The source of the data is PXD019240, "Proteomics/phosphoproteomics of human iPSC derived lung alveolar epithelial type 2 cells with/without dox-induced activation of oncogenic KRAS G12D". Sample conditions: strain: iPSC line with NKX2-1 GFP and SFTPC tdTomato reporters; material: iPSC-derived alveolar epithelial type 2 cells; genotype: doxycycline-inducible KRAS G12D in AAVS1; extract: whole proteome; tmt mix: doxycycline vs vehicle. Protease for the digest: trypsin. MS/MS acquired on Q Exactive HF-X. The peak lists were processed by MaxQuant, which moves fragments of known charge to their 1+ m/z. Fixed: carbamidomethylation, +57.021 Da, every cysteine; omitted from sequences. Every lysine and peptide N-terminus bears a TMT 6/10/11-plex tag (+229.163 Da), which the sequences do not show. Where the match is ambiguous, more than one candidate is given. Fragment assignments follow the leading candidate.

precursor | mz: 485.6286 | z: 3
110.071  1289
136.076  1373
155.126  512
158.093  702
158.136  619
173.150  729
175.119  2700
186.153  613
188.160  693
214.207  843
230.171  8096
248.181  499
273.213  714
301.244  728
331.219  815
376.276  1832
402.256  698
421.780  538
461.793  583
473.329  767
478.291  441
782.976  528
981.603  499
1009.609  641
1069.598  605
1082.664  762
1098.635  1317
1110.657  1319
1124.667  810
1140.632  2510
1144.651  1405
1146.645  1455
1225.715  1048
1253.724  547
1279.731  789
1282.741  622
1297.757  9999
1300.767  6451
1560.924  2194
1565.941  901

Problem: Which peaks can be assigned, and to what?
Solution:
m/z 175.119: y1
m/z 1124.667: y8
m/z 331.219: b1
m/z 402.256: b2
m/z 461.793: b4^2
m/z 1009.609: b5
m/z 1110.657: b6
m/z 158.093: y1-NH3
m/z 1082.664: a6
m/z 136.076: Imm-Y
m/z 230.171: tag ion

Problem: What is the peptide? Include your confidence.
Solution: TAYKSTIGR
How sure: 0.99

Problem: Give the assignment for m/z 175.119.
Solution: The annotation at m/z 175.119 is y1, which stands for the last residue (R), charge 1+.

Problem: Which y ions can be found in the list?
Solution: y1 and y8.

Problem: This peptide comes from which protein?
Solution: Annexin A4 (ANXA4, P09525), residues 54 to 62.

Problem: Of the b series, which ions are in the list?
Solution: b1, b2, b4, b5 and b6.